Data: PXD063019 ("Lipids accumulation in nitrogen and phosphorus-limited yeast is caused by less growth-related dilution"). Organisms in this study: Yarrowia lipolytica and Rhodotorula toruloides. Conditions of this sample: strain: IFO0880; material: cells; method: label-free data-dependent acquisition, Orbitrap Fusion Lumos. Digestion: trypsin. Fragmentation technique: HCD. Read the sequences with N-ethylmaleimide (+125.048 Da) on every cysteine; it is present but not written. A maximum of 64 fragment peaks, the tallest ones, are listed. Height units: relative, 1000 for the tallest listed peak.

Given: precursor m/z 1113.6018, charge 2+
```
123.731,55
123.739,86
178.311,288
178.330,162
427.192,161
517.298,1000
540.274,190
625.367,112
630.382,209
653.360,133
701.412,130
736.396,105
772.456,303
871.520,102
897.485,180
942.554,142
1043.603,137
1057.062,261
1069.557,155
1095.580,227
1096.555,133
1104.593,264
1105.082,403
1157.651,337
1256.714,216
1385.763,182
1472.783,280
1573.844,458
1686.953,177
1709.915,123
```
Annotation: y5 517.298; y6 630.382; y7 701.412; y8 772.456; y9 871.520; y10 942.554; y11 1043.603; y12 1157.651; y13 1256.714; y14 1385.763; y15 1472.783; y16 1573.844; y17 1686.953; y21^2 1057.062; b5 540.274; b6 653.360; b10 1069.557; b17 1709.915; b7-H2O 736.396; a6 625.367; precursor-H2O^2 1104.593; precursor-NH3^2 1105.082; internal PSNQ 427.192
Candidate peptides:
1. LPSNQLTSEVNTAVAALPSSVK (prob. 0.99)
PTMs: none
Chemical formula: C96H164N26O34
Calculated monoisotopic mass: 2225.1903 Da
Precursor mass error: -0.6 ppm
Share of listed intensity explained: 83%
Bonds covered: 14 of 21
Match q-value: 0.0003
Residues the ladder does not order: P2-Q5, P18-K22